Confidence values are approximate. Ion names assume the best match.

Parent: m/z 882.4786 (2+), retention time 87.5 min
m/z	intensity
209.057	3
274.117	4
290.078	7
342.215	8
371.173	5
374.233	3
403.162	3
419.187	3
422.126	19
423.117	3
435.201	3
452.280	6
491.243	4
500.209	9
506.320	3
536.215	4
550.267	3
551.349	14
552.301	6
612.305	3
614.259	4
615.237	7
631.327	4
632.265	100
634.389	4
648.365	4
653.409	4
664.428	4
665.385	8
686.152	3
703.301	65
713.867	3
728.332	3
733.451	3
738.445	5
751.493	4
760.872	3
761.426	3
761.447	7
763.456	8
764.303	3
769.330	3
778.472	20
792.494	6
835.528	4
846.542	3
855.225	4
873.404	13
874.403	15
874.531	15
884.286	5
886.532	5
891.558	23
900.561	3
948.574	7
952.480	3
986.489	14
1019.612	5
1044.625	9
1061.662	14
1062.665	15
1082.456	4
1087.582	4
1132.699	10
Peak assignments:
y3	422.126
y5	632.265
y6	703.301
y8	873.404
y9	986.489
b5	551.349
b6	665.385
b7	778.472
b8	891.558
b9	948.574
b10	1061.662
b11	1132.699
y5-18	614.259
y5-17	615.237
b6-17	648.365
b7-17	761.447
b8-17	874.531
b10-17	1044.625
int(LC(cam))	274.117
int(C(cam)E)	290.078
int(PLC(cam))	371.173
int(LC(cam)E)	403.162
int(PLC(cam)E)	500.209
b10 isotope	1062.665
First choice: LNLPINIIGLAPLC(cam)EN
Posterior probability: 90%
Mods: carbamidomethylation on C14; Share of listed intensity explained: 70%; Backbone bonds with an ion: 8 of 15; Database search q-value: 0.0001; Order not fixed by the main ion series: L1-I5, P12-L13, C14-N16

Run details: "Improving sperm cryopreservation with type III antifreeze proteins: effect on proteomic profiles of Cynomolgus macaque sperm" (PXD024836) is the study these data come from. The study asks how antifreeze protein III (AFP III) protects cynomolgus macaque sperm during cryopreservation. Sperm proteomes of three groups were compared: fresh sperm, sperm frozen-thawed without AFP III, and sperm frozen-thawed with 0.1 µg/ml AFP III. Recorded for this sample: organism: Macaca fascicularis; material: sperm. Digestion of the proteins employed trypsin. What were the spectra measured on? timsTOF Pro.